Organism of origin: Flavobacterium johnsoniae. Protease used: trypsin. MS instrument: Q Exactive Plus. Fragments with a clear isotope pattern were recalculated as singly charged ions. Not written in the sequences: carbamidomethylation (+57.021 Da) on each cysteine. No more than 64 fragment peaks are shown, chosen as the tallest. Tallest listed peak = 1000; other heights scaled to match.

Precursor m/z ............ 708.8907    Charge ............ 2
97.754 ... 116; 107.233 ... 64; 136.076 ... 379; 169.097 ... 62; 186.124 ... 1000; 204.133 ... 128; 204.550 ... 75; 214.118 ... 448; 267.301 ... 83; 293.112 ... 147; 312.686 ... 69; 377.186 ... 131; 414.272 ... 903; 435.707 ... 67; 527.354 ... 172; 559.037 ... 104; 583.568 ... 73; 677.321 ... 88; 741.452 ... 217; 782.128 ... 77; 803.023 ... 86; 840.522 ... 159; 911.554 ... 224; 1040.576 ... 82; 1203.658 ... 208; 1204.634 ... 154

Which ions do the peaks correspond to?
- y2, 204.133
- y4, 414.272
- y5, 527.354
- y7, 741.452
- y8, 840.522
- y9, 911.554
- y11, 1203.658
- b2, 214.118
- b3, 377.186
- y6-18(2+), 312.686
- a2, 186.124
- YE internal, 293.112
- imm(Y), 136.076

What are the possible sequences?
NVYEAVVDLPIGK, probability 99%

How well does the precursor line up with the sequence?
The m/z calculates to 708.8903, so the error is +0.6 ppm.

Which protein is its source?
DUF4846 domain-containing protein (SAMN05444388_11099, A0A1M5SRJ3), residues 85 to 97.

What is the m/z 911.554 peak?
m/z 911.554 = y9; the last 9 residues (AVVDLPIGK), charge 1+.